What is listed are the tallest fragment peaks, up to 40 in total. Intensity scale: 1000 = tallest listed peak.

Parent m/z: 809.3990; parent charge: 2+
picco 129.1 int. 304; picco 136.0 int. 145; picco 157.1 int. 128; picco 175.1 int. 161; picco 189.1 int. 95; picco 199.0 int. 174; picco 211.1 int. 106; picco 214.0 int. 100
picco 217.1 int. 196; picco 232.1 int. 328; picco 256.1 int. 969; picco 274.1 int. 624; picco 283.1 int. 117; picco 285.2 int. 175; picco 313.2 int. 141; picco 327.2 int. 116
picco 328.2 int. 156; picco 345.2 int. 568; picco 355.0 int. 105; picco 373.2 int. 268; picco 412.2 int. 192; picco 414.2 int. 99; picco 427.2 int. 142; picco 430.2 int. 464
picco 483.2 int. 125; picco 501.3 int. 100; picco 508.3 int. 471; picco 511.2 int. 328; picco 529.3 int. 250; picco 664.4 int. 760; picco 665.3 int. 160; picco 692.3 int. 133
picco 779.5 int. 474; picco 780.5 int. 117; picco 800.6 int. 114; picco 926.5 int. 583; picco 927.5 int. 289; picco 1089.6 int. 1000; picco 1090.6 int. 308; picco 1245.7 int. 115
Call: DTGVGVYFDGVYLGR - secure
Modifications: none; Error: -0.0 ppm; Bonds covered: 12 of 14; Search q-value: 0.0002; From protein: TonB-dependent receptor (N4G62_03920, A0ABU5LMK3); Observed mass: 1616.783 Da; Residues the ladder does not order: D1-T2, G10-V11
Annotation:
1089.6,y9
256.1,b3-18
664.4,y6
274.1,b3
926.5,y8
345.2,y3
779.5,y7
508.3,y4
430.2,b5
511.2,b6-18
232.1,y2
1090.6,y9 isotope
927.5,y8 isotope
373.2,b4
529.3,b6
217.1,b2
412.2,b5-18
199.0,b2-18
175.1,y1
665.3,y6 isotope
328.2,y3-17
136.0,Imm-Y
692.3,b7
157.1,y1-18
780.5,y7 isotope
327.2,y3-18
1245.7,y11
800.6,precursor-18^2
214.0,y2-18
501.3,a6
189.1,a2

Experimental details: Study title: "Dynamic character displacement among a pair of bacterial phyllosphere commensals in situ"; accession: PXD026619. The study's record names Rhizobium sp. Leaf68 and Sphingomonas sp. Leaf257. Two leaf commensal bacteria, Sphingomonas Leaf257 and Rhizobium Leaf68, were recovered from Arabidopsis phyllosphere after mono- or co-colonization and their proteomes compared. Growth on agar served as a reference to in planta conditions. The aim was to test whether co-occurrence shifts proteome allocation. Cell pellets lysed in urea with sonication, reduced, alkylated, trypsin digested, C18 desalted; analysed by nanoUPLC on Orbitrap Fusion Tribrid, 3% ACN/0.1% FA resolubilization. The enzyme used for digestion was trypsin. The fragmentation method was HCD, and the measurements were made on Orbitrap Fusion. Fragments were measured at unit resolution, so match them within 0.5 m/z.